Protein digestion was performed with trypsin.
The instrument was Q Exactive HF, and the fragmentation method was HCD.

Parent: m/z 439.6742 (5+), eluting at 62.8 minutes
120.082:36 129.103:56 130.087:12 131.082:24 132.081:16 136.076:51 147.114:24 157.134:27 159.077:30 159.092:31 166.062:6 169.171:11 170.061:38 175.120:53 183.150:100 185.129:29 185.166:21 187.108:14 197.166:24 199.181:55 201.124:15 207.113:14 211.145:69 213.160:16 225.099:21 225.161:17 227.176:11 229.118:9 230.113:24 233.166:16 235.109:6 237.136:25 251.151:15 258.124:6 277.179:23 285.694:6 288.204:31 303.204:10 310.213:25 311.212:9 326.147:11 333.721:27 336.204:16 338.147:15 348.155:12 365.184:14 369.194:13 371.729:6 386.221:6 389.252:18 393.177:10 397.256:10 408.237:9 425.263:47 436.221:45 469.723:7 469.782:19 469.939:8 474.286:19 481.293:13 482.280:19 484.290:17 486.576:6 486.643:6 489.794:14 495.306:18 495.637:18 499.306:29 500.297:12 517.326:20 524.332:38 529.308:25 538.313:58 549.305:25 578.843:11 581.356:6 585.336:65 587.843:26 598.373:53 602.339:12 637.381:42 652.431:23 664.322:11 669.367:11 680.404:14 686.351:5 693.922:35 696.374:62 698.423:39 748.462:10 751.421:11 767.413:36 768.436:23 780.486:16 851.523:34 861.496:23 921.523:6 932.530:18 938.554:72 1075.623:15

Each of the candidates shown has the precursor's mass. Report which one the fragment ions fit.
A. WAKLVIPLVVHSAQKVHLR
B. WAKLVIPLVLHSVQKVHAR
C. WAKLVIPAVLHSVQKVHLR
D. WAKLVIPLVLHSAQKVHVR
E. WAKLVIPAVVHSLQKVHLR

Choice A, WAKLVIPLVVHSAQKVHLR. How many b and y ions does each candidate match? 19 for A, 11 for B, 12 for C, 10 for D and 12 for E.

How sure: 99%
Identified fragments: {"175.120": "y(1)", "288.204": "y(2)", "425.263": "y(3)", "524.332": "y(4)", "652.431": "y(5)", "780.486": "y(6)", "851.523": "y(7)", "938.554": "y(8)", "469.782": "y(8)^2+", "1075.623": "y(9)", "538.313": "y(9)^2+", "587.843": "y(10)^2+", "637.381": "y(11)^2+", "693.922": "y(12)^2+", "495.306": "y(13)^3+", "258.124": "b(2)", "386.221": "b(3)", "499.306": "b(4)", "598.373": "b(5)", "408.237": "y(3)-17", "921.523": "y(8)-17", "529.308": "y(9)-18^2+", "578.843": "y(10)-18^2+", "369.194": "b(3)-17", "481.293": "b(4)-18", "482.280": "b(4)-17", "310.213": "VIP internal", "336.204": "VVH internal", "159.092": "Imm-W", "495.637": "y(13)^3+ isotope"}